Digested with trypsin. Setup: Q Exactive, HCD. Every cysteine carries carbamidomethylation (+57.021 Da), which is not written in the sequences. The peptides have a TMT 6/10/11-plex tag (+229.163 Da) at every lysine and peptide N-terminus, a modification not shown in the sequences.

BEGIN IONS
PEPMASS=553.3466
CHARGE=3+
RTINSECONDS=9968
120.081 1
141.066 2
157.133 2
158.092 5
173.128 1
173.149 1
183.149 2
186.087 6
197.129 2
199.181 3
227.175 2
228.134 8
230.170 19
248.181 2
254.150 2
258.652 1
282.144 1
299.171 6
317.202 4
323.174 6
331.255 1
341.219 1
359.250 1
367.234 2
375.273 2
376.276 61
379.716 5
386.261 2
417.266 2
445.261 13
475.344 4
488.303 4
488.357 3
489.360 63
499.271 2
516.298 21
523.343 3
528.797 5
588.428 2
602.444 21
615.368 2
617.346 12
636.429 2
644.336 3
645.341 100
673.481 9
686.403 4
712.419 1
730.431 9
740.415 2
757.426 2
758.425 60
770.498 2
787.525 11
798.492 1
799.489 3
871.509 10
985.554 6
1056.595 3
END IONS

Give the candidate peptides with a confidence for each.
SQAEIINALLK
ID confidence: almost certain

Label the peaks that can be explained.
NA-CO internal at 158.09; NA internal at 186.09; II-CO internal at 199.18; II internal at 227.18; IN internal at 228.13; tag ion at 230.17; INA internal at 299.17; b1 at 317.20; IIN internal at 341.22; y1-NH3 at 359.25; y1 at 376.28; a2 at 417.27; b2 at 445.26; a3 at 488.30; y2 at 489.36; b3-NH3 at 499.27; b3 at 516.30; y3 at 602.44; a4 at 617.35; b4 at 645.34; y4 at 673.48; a5 at 730.43; b5-H2O at 740.42; b5 at 758.43; y5-NH3 at 770.50; y5 at 787.53; b6 at 871.51; b7 at 985.55; b8 at 1056.60

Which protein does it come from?
HEAT repeat-containing protein 3 (HEATR3, Q7Z4Q2), residues 268 to 278.

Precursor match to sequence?
Calculated m/z 553.3466 implies an error of 0.0 ppm.

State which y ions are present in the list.
y1, y2, y3, y4 and y5.

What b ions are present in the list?
b1, b2, b3, b4, b5, b6, b7 and b8.